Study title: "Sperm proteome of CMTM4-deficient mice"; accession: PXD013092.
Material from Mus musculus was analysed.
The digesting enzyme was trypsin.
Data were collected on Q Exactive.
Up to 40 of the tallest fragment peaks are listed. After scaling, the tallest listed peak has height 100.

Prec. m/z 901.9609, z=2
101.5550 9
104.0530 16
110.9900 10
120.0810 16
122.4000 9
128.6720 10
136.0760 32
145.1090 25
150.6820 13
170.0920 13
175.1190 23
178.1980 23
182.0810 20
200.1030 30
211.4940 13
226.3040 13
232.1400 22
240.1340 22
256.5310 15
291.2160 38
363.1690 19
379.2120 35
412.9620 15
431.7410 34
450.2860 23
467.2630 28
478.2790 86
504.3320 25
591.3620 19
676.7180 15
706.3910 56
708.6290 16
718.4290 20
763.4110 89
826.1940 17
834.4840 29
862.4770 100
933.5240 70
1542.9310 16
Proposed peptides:
  [iTRAQ4plex]-SFVLDGVAVSTMAQAY [very high]
Formula: C78[13C]3H127N18[15N]O25S
Theoretical neutral mass: 1801.9042 Da
Intensity explained: 63%
Bonds covered: 9 of 15
Species: Mus musculus
Cleavage: one end was not made by the enzyme
Order taken from the database: V9-A15
What each peak is: 182.0810 [y1 +Y] | 232.1400 [b1 +[iTRAQ4plex]-S] | 379.2120 [b2 +F] | 478.2790 [b3 +V] | 591.3620 [b4 +L] | 706.3910 [b5 +D] | 763.4110 [b6 +G] | 862.4770 [b7 +V] | 933.5240 [b8 +A] | 363.1690 [y3-18] | 450.2860 [a3] | 834.4840 [a7] | 200.1030 [int. AQ] | 104.0530 [immonium M] | 120.0810 [immonium F] | 136.0760 [immonium Y] | 145.1090 [intact tag]